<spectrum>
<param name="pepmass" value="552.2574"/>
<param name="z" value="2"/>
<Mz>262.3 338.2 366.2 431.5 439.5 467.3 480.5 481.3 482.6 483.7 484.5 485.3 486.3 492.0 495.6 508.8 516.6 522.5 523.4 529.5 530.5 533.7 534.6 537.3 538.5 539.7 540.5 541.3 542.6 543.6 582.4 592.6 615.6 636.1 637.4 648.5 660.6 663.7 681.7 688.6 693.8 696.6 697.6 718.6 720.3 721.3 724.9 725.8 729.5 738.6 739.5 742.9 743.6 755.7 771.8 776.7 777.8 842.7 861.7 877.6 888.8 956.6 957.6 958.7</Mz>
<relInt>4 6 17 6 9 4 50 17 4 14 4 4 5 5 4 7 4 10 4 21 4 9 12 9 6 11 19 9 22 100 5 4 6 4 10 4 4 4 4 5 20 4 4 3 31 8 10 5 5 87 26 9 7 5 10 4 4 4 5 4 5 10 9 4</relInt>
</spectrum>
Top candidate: FW[+31.9898]TDFIDK
Chance of being right: 0.90
Modified residues: dioxidation on W2 | Chemical formula: C53H70N10O16 | Calculated mass: 1102.4971 Da | Bond coverage: 6 of 7 | Measured neutral mass: 1102.500 Da | Order not shown by the fragments: D7-K8
Fragment matches: 262.3 y(2); 522.5 y(4); 637.4 y(5); 738.6 y(6); 956.6 y(7); 366.2 b(2); 467.3 b(3); 582.4 b(4); 729.5 b(5); 439.5 a(3); 543.6 parent-H2O 2+; 523.4 y(4) isotope; 739.5 y(6) isotope

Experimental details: organism=Selaginella moellendorffii. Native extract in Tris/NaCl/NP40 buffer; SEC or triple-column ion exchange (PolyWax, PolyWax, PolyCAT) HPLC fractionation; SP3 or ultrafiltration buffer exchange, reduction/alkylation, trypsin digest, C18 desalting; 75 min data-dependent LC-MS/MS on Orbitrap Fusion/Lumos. Recorded for this sample: run type: fraction series; material: green tissue; extract: native protein extract, size exclusion chromatography; fraction: SEC fraction 26. The peptides result from digestion with trypsin. Instrument for these spectra: Orbitrap Fusion Lumos. MS2 resolution: low (0.5 m/z tolerance).